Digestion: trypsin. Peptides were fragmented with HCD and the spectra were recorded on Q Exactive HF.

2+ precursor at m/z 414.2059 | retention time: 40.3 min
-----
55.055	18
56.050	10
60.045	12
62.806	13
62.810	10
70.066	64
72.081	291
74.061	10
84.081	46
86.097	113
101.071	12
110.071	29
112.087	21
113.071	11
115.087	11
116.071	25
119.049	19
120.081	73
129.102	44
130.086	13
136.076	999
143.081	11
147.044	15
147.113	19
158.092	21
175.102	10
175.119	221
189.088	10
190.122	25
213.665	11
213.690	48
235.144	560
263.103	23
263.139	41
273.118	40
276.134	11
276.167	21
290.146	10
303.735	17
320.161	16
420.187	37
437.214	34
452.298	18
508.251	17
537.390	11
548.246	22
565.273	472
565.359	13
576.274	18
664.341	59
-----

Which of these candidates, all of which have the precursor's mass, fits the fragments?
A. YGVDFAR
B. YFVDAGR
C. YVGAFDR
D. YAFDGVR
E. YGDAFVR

Pick C, YVGAFDR.

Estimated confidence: almost certain
Interpreted peaks:
| m/z | ion |
|---|---|
| 72.08 | Imm-V |
| 112.09 | Imm-R-NH3 |
| 120.08 | Imm-F |
| 136.08 | Imm-Y |
| 158.09 | y1-NH3 |
| 175.12 | y1 |
| 235.14 | a2 |
| 263.10 | int(FD) |
| 263.14 | b2 |
| 273.12 | y2-NH3 |
| 276.13 | int(GAF) |
| 290.15 | y2 |
| 320.16 | b3 |
| 420.19 | y3-NH3 |
| 437.21 | y3 |
| 508.25 | y4 |
| 548.25 | y5-NH3 |
| 565.27 | y5 |
| 664.34 | y6 |